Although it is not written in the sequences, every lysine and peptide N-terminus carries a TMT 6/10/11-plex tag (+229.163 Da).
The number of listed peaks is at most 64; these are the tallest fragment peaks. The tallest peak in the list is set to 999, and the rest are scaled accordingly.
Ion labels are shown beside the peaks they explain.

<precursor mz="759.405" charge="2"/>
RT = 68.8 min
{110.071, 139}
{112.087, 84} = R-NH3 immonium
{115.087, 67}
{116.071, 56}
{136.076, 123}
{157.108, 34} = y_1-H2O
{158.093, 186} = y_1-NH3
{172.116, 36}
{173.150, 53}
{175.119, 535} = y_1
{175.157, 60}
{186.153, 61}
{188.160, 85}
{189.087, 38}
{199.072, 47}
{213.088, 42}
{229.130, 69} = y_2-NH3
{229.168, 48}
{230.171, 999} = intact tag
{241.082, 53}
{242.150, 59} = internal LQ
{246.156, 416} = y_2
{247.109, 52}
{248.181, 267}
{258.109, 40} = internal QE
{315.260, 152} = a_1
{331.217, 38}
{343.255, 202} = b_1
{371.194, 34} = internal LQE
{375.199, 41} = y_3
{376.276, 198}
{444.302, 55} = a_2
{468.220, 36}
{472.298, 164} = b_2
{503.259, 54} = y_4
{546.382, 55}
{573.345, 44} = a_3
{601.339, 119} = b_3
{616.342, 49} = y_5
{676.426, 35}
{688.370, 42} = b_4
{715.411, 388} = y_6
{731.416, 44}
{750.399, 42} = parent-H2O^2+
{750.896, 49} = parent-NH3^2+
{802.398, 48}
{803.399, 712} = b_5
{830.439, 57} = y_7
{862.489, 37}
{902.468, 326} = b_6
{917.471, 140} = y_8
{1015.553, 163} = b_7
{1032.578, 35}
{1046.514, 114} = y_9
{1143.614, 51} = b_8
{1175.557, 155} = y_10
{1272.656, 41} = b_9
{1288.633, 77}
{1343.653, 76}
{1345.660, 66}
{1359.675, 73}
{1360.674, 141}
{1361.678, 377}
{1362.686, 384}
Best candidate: LEESDVLQEAR
How sure: 0.99
Competing matches: -
Formula: C61[13C]4H109N16[15N]O24 | Monoisotopic mass: 1516.7936 Da | Explained intensity: 66% | Backbone bonds with an ion: 10 of 10 | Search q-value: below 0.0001 | Protein match: Mitochondrial import inner membrane translocase subunit TIM44 (TIMM44, O43615) | Location: 91-101 | Neutral mass: 1516.795 Da

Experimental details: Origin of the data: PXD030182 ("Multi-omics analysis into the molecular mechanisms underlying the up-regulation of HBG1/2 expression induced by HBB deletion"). Material from Homo sapiens was analysed. Experimental condition: strain: HUDEP2; material: cells; mixed conditions: wild type and HBB knockout. The proteins were cleaved with trypsin. How were the spectra acquired? On LTQ Orbitrap, using HCD.